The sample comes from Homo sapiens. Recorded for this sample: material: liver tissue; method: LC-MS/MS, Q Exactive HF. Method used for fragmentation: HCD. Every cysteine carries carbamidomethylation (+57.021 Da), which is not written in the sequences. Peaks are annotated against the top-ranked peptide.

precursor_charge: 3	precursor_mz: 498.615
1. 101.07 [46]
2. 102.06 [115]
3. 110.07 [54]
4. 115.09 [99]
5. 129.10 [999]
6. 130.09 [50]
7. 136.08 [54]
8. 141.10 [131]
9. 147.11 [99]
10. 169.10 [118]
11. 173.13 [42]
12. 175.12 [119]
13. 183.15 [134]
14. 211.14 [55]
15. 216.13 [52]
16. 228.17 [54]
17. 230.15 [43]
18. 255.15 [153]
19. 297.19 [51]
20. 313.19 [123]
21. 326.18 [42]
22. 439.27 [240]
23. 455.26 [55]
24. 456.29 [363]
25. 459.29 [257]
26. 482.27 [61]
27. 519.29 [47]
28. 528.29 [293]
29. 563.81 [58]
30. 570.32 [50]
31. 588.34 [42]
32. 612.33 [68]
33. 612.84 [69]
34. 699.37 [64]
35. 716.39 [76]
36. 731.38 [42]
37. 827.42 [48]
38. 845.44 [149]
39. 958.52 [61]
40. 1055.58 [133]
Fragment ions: y1 (147.11); y4 (459.29); y4++ (230.15); y5 (588.34); y6 (716.39); y7 (845.44); y8 (958.52); y9 (1055.58); y9++ (528.29); y10++ (563.81); y11++ (612.33); b4 (439.27); y1-H2O (129.10); y1-NH3 (130.09); y5-H2O (570.32); y6-NH3 (699.37); y7-H2O (827.42); a1 (115.09); int. KPA (297.19); int. PSK (313.19); immonium Q (101.07); immonium E (102.06); y11++ M+1 (612.84)
Leading candidate: (+43.01)-VKPAPIEQEPSKK
P(correct): 99%
Other contenders: n/a
Calculated mass: 1492.8249 Da